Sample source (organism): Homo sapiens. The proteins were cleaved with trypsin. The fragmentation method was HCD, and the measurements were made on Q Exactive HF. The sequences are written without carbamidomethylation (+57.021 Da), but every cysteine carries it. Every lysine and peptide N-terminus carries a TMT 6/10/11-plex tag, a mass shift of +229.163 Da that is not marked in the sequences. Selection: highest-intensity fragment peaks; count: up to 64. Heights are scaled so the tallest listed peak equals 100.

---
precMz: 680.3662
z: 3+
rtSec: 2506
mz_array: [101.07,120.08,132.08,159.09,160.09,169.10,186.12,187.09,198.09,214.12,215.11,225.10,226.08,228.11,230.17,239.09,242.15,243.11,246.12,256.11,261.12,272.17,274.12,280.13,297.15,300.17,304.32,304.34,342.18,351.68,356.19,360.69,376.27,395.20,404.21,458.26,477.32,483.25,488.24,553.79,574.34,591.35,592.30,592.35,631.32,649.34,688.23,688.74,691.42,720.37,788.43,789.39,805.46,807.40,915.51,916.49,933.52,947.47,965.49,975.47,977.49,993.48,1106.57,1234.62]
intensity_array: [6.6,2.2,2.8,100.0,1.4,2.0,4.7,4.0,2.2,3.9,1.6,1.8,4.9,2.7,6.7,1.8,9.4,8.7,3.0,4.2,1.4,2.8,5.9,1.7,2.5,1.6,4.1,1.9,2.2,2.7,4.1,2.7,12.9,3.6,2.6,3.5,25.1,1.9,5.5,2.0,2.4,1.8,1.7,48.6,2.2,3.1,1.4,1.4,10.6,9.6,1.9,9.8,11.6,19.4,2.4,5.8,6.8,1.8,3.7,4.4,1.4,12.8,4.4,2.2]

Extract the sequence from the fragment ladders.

The 3+ precursor ion, m/z 680.3662, has neutral mass 2038.077 Da.

y fragments, read from the C-terminus, starting with one water and one proton (19.018):
y1 376.27: +357.25 = K(+229.16)
y2 477.32: +101.05 = T
y3 592.35: +115.03 = D
y4 691.42: +99.07 = V
y5 805.46: +114.04 = N
y6 933.52: +128.06 = Q
Subtract the last y ion from the whole peptide (MH+): 1105.56 = a gap, left open

b ladder from the N-terminus, baseline proton = 1.007:
b? 649.34: +648.33 = a gap, left open
b? 720.37: +71.03 = A
b? 807.40: +87.03 = S
b? 993.48: +186.08 = W
b? 1106.57: +113.09 = L/I
b? 1234.62: +128.05 = Q

Putting the steps together: <gap 648.33>ASWLQNVDTK. This is not a full sequence. Each L may be isoleucine.

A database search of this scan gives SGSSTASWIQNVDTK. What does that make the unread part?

[TMT6plex]-SGSST weighs 648.328, for the gap of 648.33.
The peptide's calculated mass is 2038.074 Da.

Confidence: confident, 99%
Annotation: 101.07 imm Q, 159.09 imm W, 186.12 internal-NV-CO, 214.12 internal-NV, 215.11 internal-QN-CO, 230.17 whole tag, 242.15 internal-IQ, 243.11 internal-QN, 246.12 internal-SW-CO, 256.11 internal-SW-H2O, 272.17 internal-WI-CO, 274.12 internal-SW, 300.17 internal-WI, 342.18 internal-QNV, 356.19 internal-IQN, 376.27 y1, 458.26 y6-H2O++, 477.32 y2, 574.34 y3-H2O, 592.35 y3, 631.32 b5-H2O, 649.34 b5, 691.42 y4, 720.37 b6, 788.43 y5-NH3, 789.39 b7-H2O, 805.46 y5, 807.40 b7, 915.51 y6-H2O, 916.49 y6-NH3, 933.52 y6, 965.49 a8, 975.47 b8-H2O, 993.48 b8, 1106.57 b9, 1234.62 b10